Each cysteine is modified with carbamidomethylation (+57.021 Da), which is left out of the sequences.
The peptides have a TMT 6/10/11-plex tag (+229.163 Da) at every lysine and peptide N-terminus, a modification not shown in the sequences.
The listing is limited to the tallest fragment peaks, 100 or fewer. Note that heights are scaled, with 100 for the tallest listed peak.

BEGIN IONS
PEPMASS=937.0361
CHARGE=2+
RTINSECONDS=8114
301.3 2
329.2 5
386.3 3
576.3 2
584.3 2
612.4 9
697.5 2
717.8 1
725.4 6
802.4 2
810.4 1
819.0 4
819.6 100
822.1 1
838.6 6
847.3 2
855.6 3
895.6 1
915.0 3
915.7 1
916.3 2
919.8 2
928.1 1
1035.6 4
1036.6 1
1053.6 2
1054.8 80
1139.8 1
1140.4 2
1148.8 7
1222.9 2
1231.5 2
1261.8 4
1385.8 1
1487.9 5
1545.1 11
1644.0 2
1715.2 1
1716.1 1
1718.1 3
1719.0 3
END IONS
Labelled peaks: 329.2 b_1 | 386.3 b_2 | 612.4 b_4 | 725.4 b_5 | 819.6 y_7 | 838.6 b_6 | 1035.6 y_9 | 1054.8 b_8 | 1148.8 y_10 | 1222.9 b_10 | 1261.8 y_11 | 1385.8 b_11 | 1487.9 y_13 | 1545.1 y_14
Candidates:
#1 VGPEIITDPAYLVTR (very high)
Theoretical neutral mass: 1872.0560 Da
Bond coverage: 8 of 14
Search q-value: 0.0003
From protein: U3 small nucleolar ribonucleoprotein IMP3 (PAPYR_6780, A0ABQ8UEH6)
Stretches of unproven order: P3-E4, T7-D8, P9-A10, L12-R15

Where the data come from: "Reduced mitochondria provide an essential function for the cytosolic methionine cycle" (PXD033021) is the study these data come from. Sample: Paratrimastix pyriformis. Sample details: material: cells; tmt channels: differential centrifugation subcellular fractions (LOPIT). Peptides were generated by digestion with trypsin. Precursors were fragmented using CID; instrument: Orbitrap Fusion. Fragment tolerance: 0.5 m/z.